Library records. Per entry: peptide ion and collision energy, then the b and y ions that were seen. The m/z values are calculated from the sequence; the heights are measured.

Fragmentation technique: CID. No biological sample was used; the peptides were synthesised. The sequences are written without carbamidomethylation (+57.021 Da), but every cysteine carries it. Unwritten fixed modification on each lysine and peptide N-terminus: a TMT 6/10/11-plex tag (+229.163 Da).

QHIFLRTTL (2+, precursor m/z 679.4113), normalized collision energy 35
```
233.1496 [4.0] = y2
358.2288 [59.0] = b1
378.2237 [24.0] = b4^2+
434.7657 [15.0] = b5^2+
490.2984 [19.0] = y4
495.2877 [65.0] = b2
500.8005 [8.0] = y8^2+
512.8163 [47.0] = b6^2+
563.3401 [13.0] = b7^2+
603.3824 [19.0] = y5
608.3718 [63.0] = b3
613.8640 [67.0] = b8^2+
750.4509 [65.0] = y6
755.4402 [40.0] = b4
863.5349 [48.0] = y7
868.5242 [30.0] = b5
1000.5938 [100.0] = y8
1024.6254 [1.0] = b6
```

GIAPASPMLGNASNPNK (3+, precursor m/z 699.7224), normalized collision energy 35
```
294.1894 [6.1] = y3^2+
351.2108 [1.5] = y4^2+
376.2757 [13.6] = y1
400.2757 [4.5] = b2
471.3128 [19.7] = b3
487.2668 [3.0] = y7^2+
490.3187 [6.1] = y2
515.7776 [1.5] = y8^2+
568.3656 [1.5] = b4
572.3196 [3.0] = y9^2+
587.3714 [100.0] = y3
637.8398 [1.5] = y10^2+
639.4027 [9.1] = b5
686.3662 [9.1] = y11^2+
726.4348 [22.7] = b6
729.8823 [3.0] = y12^2+
788.4464 [25.8] = y5
813.9272 [1.5] = y14^2+
859.4835 [4.5] = y6
954.5280 [10.6] = b8
973.5264 [1.5] = y7
1030.5479 [4.5] = y8
1067.6121 [9.1] = b9
1124.6335 [3.0] = b10
1238.6765 [1.5] = b11
1510.7886 [3.0] = b14
```

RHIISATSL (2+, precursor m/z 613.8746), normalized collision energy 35
```
219.1339 [3.0] = y2
320.1816 [3.0] = y3
375.2528 [25.0] = b4^2+
386.2713 [12.0] = b1
391.2187 [2.0] = y4
418.7688 [12.0] = b5^2+
454.2874 [35.0] = b6^2+
478.2508 [3.0] = y5
504.8112 [49.0] = b7^2+
523.3303 [8.0] = b2
548.3273 [100.0] = b8^2+
591.3348 [25.0] = y6
636.4143 [11.0] = b3
704.4189 [2.0] = y7
749.4984 [14.0] = b4
836.5304 [4.0] = b5
841.4778 [7.0] = y8
907.5675 [9.0] = b6
1008.6152 [6.0] = b7
```

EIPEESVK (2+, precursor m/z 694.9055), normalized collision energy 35
```
359.2128 [47.0] = b1
376.2757 [12.0] = y1
459.2607 [2.0] = y6^2+
472.2969 [42.0] = b2
475.3441 [3.0] = y2
515.8027 [2.0] = y7^2+
562.3762 [17.0] = y3
569.3496 [1.0] = b3
698.3922 [1.0] = b4
820.4614 [3.0] = y5
827.4348 [10.0] = b5
914.4669 [5.0] = b6
917.5141 [100.0] = y6
1013.5353 [5.0] = b7
1030.5981 [16.0] = y7
```

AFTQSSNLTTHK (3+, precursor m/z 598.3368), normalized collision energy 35
```
188.6415 [1.0] = y1^2+
257.1710 [37.0] = y2^2+
301.2073 [7.0] = b1
307.6948 [20.0] = y3^2+
358.2186 [15.0] = y4^2+
376.2757 [100.0] = y1
414.7607 [9.0] = y5^2+
448.2757 [11.0] = b2
471.7821 [11.0] = y6^2+
513.3347 [87.0] = y2
515.2982 [21.0] = y7^2+
549.3234 [38.0] = b3
558.8141 [48.0] = y8^2+
614.3823 [66.0] = y3
622.8434 [15.0] = y9^2+
673.3673 [12.0] = y10^2+
677.3820 [42.0] = b4
709.3673 [21.0] = b11^2+
715.4300 [79.0] = y4
746.9015 [20.0] = y11^2+
764.4140 [25.0] = b5
828.5141 [9.0] = y5
851.4460 [14.0] = b6
942.5570 [3.0] = y6
965.4890 [31.0] = b7
1078.5730 [14.0] = b8
1116.6211 [2.0] = y8
1179.6207 [9.0] = b9
1280.6685 [8.0] = b10
```

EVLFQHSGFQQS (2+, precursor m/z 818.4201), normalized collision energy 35
```
359.2128 [6.0] = b1
362.1670 [1.0] = y3
458.2812 [8.0] = b2
459.7068 [1.0] = y8^2+
492.2792 [7.0] = b6^2+
535.7952 [10.0] = b7^2+
564.3060 [10.0] = b8^2+
571.3653 [14.0] = b3
637.8402 [21.0] = b9^2+
639.3173 [1.0] = y11^2+
653.2889 [5.0] = y6
701.8694 [76.0] = b10^2+
718.4337 [17.0] = b4
765.8987 [100.0] = b11^2+
790.3478 [15.0] = y7
846.4922 [30.0] = b5
918.4064 [2.0] = y8
983.5512 [28.0] = b6
1065.4749 [6.0] = y9
1070.5833 [14.0] = b7
1127.6046 [5.0] = b8
1178.5588 [3.0] = y10
1274.6731 [12.0] = b9
1277.6273 [3.0] = y11
1402.7317 [2.0] = b10
```

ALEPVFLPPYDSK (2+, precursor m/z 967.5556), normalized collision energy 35
```
301.2073 [8.0] = b1
376.2757 [9.0] = y1
414.2914 [9.0] = b2
463.3078 [24.0] = y2
468.2554 [2.0] = y6^2+
543.3340 [48.0] = b3
578.3347 [2.0] = y3
640.3867 [3.0] = b4
739.4551 [15.0] = b5
741.3980 [3.0] = y4
760.9136 [2.0] = y11^2+
817.4556 [1.0] = y12^2+
838.4508 [18.0] = y5
886.5236 [34.0] = b6
935.5035 [100.0] = y6
999.6076 [53.0] = b7
1048.5876 [15.0] = y7
1096.6604 [31.0] = b8
1195.6560 [14.0] = y8
1391.7772 [41.0] = y10
1471.8035 [14.0] = b11
1520.8198 [3.0] = y11
1558.8354 [5.0] = b12
1633.9039 [4.0] = y12
```

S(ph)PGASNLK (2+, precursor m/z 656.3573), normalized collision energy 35
```
376.2757 [9.0] = y1
397.1686 [41.0] = b1
458.2767 [2.0] = y7^2+
489.3598 [5.0] = y2
551.2428 [5.0] = b3
603.4027 [7.0] = y3
622.2799 [9.0] = b4
690.4348 [13.0] = y4
709.3120 [2.0] = b5
761.4719 [6.0] = y5
818.4933 [1.0] = y6
823.3549 [2.0] = b6
915.5461 [100.0] = y7
936.4389 [4.0] = b7
```

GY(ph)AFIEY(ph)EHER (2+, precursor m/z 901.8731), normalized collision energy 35
```
287.1917 [1.0] = b1
304.1616 [1.0] = y2
441.2205 [6.0] = y3
530.2213 [6.0] = b2
570.2631 [4.0] = y4
601.2584 [3.0] = b3
748.3268 [7.0] = b4
750.2960 [3.0] = b9^2+
758.7809 [2.0] = y10^2+
813.2927 [26.0] = y5
814.8173 [7.0] = b10^2+
861.4109 [100.0] = b5
942.3353 [7.0] = y6
990.4535 [12.0] = b6
1055.4193 [5.0] = y7
1202.4878 [4.0] = y8
1233.4832 [4.0] = b7
1273.5249 [3.0] = y9
1362.5258 [6.0] = b8
1499.5847 [2.0] = b9
1516.5546 [1.0] = y10
1628.6273 [5.0] = b10
```

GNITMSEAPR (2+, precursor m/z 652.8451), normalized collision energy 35
```
272.1717 [10.0] = y2
287.1917 [6.0] = b1
343.2088 [66.0] = y3
401.2346 [21.0] = b2
472.2514 [5.0] = y4
514.3187 [18.0] = b3
559.2834 [9.0] = y5
615.3663 [25.0] = b4
690.3239 [12.0] = y6
746.4068 [23.0] = b5
791.3716 [28.0] = y7
833.4388 [18.0] = b6
904.4557 [12.0] = y8
962.4814 [100.0] = b7
1018.4986 [8.0] = y9
1033.5186 [59.0] = b8
1130.5713 [7.0] = b9
```

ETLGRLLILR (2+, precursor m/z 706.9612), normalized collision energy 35
```
288.2030 [10.8] = y2
314.2312 [5.4] = y5^2+
359.2128 [25.8] = b1
392.2818 [4.3] = y6^2+
393.7372 [26.9] = b5^2+
401.2871 [6.5] = y3
420.7925 [17.2] = y7^2+
450.2792 [24.7] = b6^2+
460.2605 [23.7] = b2
477.3346 [10.8] = y8^2+
514.3712 [15.1] = y4
527.8584 [83.9] = y9^2+
563.3633 [57.0] = b8^2+
573.3445 [19.4] = b3
619.9053 [68.8] = b9^2+
627.4552 [31.2] = y5
630.3660 [25.8] = b4
783.5563 [5.4] = y6
786.4671 [15.1] = b5
840.5778 [9.7] = y7
899.5512 [4.3] = b6
953.6619 [6.5] = y8
1012.6353 [14.0] = b7
1054.7095 [19.4] = y9
1125.7194 [25.8] = b8
1238.8033 [100.0] = b9
```

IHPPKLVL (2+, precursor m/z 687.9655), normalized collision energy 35
```
231.1703 [3.0] = y2
343.2543 [33.0] = b1
344.2544 [6.0] = y3
448.3125 [17.0] = y6^2+
480.3132 [49.0] = b2
516.3419 [5.0] = b5^2+
516.8420 [23.0] = y7^2+
572.8840 [30.0] = b6^2+
577.3660 [4.0] = b3
622.4182 [59.0] = b7^2+
701.5123 [4.0] = y4
798.5651 [15.0] = y5
895.6178 [100.0] = y6
1031.6766 [4.0] = b5
1032.6768 [30.0] = y7
1144.7606 [1.0] = b6
```

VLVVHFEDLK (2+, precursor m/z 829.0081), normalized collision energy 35
```
329.2386 [25.0] = b1
376.2757 [31.0] = y1
442.3227 [51.0] = b2
489.3598 [87.0] = y2
509.2820 [5.0] = y6^2+
541.3911 [80.0] = b3
558.8162 [2.0] = y7^2+
584.8318 [4.0] = b8^2+
604.3867 [20.0] = y3
640.4595 [77.0] = b4
641.3738 [20.0] = b9^2+
664.8924 [13.0] = y9^2+
733.4293 [27.0] = y4
777.5184 [30.0] = b5
880.4977 [52.0] = y5
924.5869 [15.0] = b6
1017.5566 [100.0] = y6
1053.6294 [14.0] = b7
1116.6251 [67.0] = y7
1168.6564 [78.0] = b8
1215.6935 [49.0] = y8
1281.7405 [16.0] = b9
1328.7776 [27.0] = y9
```